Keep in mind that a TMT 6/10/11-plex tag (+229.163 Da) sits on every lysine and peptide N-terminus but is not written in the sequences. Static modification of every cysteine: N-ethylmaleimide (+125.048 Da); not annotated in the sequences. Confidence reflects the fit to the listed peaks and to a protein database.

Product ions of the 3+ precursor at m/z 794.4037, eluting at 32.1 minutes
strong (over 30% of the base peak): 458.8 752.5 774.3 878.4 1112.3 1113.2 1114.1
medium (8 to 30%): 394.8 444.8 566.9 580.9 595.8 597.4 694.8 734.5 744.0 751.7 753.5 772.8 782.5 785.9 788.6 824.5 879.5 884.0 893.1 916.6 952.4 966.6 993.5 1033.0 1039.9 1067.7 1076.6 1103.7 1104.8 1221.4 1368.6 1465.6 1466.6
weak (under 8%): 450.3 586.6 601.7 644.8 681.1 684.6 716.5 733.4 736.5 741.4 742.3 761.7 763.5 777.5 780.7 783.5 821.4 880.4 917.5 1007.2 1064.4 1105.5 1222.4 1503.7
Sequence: SKNQPFCDGSHFFQR
Probability: 0.99
Elemental formula: C101[13C]8H159N27[15N]2O29S
Monoisotopic mass: 2380.1788 Da
Cleavages seen: 12 of 14
Protein: CDGSH iron-sulfur domain-containing protein 3, mitochondrial (Cisd3, B1AR13)
Residues: 75-89
Protein's organism: Mus musculus
Precursor neutral mass: 2380.189 Da
Explained peaks: 394.8 [b3++], 450.3 [y3], 458.8 [b4++], 580.9 [b6++], 595.8 [b11+++], 597.4 [y4], 694.8 [b7++], 716.5 [y5-H2O], 733.4 [y11++], 734.5 [y5], 752.5 [b8++], 788.6 [b3], 821.4 [y6], 824.5 [b10++], 878.4 [y7], 879.5 [y7 M+1], 884.0 [b11-H2O++], 893.1 [b11++], 916.6 [b4], 917.5 [b4 M+1], 966.6 [b12++], 993.5 [y8], 1033.0 [y14++], 1039.9 [b13++], 1368.6 [y10], 1465.6 [y11], 1466.6 [y11 M+1], 1503.7 [b8]

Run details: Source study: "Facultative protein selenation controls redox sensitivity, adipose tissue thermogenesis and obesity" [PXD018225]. The biological material was derived from Mus musculus. Digestion protease: trypsin. Mass spectrometer: LTQ Orbitrap Velos. Fragmentation method: CID. Fragment tolerance: 0.5 m/z.